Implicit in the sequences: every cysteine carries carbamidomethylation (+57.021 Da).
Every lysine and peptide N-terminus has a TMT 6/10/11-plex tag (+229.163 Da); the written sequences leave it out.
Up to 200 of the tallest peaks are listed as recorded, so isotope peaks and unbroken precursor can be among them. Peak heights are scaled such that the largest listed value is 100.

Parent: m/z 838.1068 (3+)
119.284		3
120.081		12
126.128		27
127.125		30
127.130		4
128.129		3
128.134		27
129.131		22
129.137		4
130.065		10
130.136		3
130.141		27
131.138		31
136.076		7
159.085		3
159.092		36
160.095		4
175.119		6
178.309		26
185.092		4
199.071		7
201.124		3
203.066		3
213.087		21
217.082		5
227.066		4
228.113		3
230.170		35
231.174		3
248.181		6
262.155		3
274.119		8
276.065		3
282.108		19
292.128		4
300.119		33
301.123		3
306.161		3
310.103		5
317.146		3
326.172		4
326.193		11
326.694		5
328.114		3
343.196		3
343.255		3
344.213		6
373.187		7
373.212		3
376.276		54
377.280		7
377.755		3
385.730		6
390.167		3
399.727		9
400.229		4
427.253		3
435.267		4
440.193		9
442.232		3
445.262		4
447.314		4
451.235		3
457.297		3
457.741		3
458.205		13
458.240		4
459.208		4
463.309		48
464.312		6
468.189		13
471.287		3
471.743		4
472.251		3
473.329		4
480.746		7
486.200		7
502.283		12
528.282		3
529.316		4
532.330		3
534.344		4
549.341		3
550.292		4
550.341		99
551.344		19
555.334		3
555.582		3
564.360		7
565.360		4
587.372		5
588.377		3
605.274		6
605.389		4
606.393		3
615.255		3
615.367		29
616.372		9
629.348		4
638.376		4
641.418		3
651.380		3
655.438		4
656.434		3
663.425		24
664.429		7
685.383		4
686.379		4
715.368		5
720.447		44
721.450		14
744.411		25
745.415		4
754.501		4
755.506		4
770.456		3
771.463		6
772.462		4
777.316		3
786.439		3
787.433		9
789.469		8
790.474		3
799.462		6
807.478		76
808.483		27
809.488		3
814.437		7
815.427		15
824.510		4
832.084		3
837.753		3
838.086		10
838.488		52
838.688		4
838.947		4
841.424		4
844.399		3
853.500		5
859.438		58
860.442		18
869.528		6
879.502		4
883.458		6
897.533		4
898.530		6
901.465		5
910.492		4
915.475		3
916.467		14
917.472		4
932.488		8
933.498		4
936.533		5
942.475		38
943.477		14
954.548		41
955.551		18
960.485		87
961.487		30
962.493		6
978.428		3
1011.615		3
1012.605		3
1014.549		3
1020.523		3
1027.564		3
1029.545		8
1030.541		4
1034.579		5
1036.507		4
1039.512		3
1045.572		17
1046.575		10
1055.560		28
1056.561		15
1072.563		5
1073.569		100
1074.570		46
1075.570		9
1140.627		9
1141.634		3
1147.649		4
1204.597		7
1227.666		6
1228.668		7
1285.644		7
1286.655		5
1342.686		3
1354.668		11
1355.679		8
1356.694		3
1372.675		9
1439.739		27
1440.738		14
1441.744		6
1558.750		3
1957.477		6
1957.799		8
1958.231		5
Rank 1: NTGIEDTIPDSWFSGISSK
Estimated confidence: 0.99
Modified residues: only the fixed ones | Theoretical neutral mass: 2511.2899 Da | Share of listed intensity explained: 73% | Bonds covered: 18 of 18
Fragment ions: y1 (376.276), y2 (463.309), y3 (550.341), y4 (663.425), y5 (720.447), y6 (807.478), y7 (954.548), y8 (1140.627), y9 (1227.666), y10 (1342.686), y11 (1439.739), b1 (344.213), b2 (445.262), b3 (502.283), b4 (615.367), b5 (744.411), b6 (859.438), b7 (960.485), b8 (1073.569), b10 (1285.644), b11 (1372.675), b12 (1558.750), y3-H2O (532.330), y6-H2O (789.469), y7-H2O (936.533), b2-H2O (427.253), b6-H2O (841.424), b7-H2O (942.475), b8-H2O (1055.560), b11-H2O (1354.668), a4 (587.372), a7 (932.488), a8 (1045.572), internal PD-CO (185.092), internal DT-H2O (199.071), internal IS (201.124), internal DS (203.066), internal PD (213.087), internal DT (217.082), internal SW (274.119), internal PDS-H2O (282.108), internal FSG (292.128), internal PDS (300.119), internal IPD (326.172), internal IEDT (459.208), internal PDSW (486.200), imm. F (120.081), imm. W (159.092), cleaved tag (230.170), reporter ion (126.128), reporter ion (127.125), reporter ion (127.130), reporter ion (128.129), reporter ion (128.134), reporter ion (129.131), reporter ion (129.137), reporter ion (130.136), reporter ion (130.141), reporter ion (131.138), imm. W isotope (160.095), cleaved tag isotope (231.174), internal PDS isotope (301.123), y1 isotope (377.280), y2 isotope (464.312), y3 isotope (551.344), a4 isotope (588.377), b4 isotope (616.372), y4 isotope (664.429), y5 isotope (721.450), b5 isotope (745.415), y6-H2O isotope (790.474), y6 isotope (808.483), y6 2nd isotope (809.488), b6 isotope (860.442), a7 isotope (933.498), b7-H2O isotope (943.477), y7 isotope (955.551), b7 isotope (961.487), b7 2nd isotope (962.493), a8 isotope (1046.575), b8-H2O isotope (1056.561), b8 isotope (1074.570), b8 2nd isotope (1075.570), y8 isotope (1141.634), y9 isotope (1228.668), b10 isotope (1286.655), b11-H2O isotope (1355.679), y11 isotope (1440.738), y11 2nd isotope (1441.744)

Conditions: Species: Arabidopsis thaliana. Experimental condition: strain: Col-4; material: seedlings; genotype: wild type; medium: half-strength Murashige and Skoog, 1% sucrose, agar; fraction: 5. Protein cleavage by trypsin. Fragmentation was carried out by HCD, with Orbitrap Fusion Lumos as the instrument.